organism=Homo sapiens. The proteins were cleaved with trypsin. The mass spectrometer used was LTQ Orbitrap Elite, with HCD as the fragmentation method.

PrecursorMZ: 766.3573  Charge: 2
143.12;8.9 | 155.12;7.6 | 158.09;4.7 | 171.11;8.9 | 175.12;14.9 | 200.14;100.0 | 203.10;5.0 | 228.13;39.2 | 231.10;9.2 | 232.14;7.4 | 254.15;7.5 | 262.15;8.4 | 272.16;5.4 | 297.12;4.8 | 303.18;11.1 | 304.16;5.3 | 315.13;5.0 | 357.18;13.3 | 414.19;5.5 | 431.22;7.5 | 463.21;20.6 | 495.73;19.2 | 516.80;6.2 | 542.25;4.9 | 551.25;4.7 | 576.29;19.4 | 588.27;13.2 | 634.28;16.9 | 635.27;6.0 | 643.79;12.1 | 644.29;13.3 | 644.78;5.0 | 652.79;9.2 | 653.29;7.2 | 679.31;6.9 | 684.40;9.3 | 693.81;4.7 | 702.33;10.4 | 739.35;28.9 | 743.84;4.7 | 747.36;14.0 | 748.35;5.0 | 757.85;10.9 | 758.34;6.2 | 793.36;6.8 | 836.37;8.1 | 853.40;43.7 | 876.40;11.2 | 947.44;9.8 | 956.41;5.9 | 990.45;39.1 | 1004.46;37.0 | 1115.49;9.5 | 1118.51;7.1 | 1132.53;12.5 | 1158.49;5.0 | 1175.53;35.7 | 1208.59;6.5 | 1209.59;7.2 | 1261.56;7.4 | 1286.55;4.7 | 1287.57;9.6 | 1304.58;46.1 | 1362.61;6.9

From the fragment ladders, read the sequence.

The precursor is at m/z 766.3573, its charge is 2+, and its neutral mass is 1530.700 Da.

y ions in order from the C-terminus, measured from water plus a proton (19.018):
y1 175.12: +156.10 = R
y2 232.14: +57.02 = G
y3 303.18: +71.04 = A
y4 463.21: +160.03 = C(+57.02)
y5 576.29: +113.08 = L/I
y6 739.35: +163.06 = Y
y7 853.40: +114.05 = N
y8 990.45: +137.05 = H
y9 1118.51: +128.06 = Q
y10 1175.53: +57.02 = G
y11 1304.58: +129.05 = E
MH+ - last y ion: 227.13 = a mass that would fit A + R, or L/I + N, or Q + V

Series: b; read from: N-terminus; start: a proton (1.007):
b2 228.13: +227.12 = a mass that would fit A + R, or L/I + N, or Q + V
b3 357.18: +129.05 = E
b4 414.19: +57.01 = G
b6 679.31: +265.12 = a mass that would fit H + Q
b7 793.36: +114.05 = N
b8 956.41: +163.05 = Y

From these steps alone: <gap 227.12>EGQHNYLC(+57.02)AGR. Mass does not tell L from I, so L stands for either.

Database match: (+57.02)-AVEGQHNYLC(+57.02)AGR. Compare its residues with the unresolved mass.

(+57.02)-AV accounts for the 227.12 gap (calc. 227.127).
The peptide's calculated mass is 1530.700 Da.

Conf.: highly likely, 85%
Fragment annotation:
158.09 → y1-NH3
175.12 → y1
200.14 → a2
228.13 → b2
232.14 → y2
303.18 → y3
357.18 → b3
414.19 → b4
463.21 → y4
495.73 → y8++
551.25 → y9-NH3++
576.29 → y5
588.27 → y10++
643.79 → y11-H2O++
644.29 → y11-H2O++ iso1
652.79 → y11++
679.31 → b6
693.81 → y12-NH3++
702.33 → y12++
739.35 → y6
757.85 → p-NH3++
793.36 → b7
836.37 → y7-NH3
853.40 → y7
956.41 → b8
990.45 → y8
1118.51 → y9
1175.53 → y10
1304.58 → y11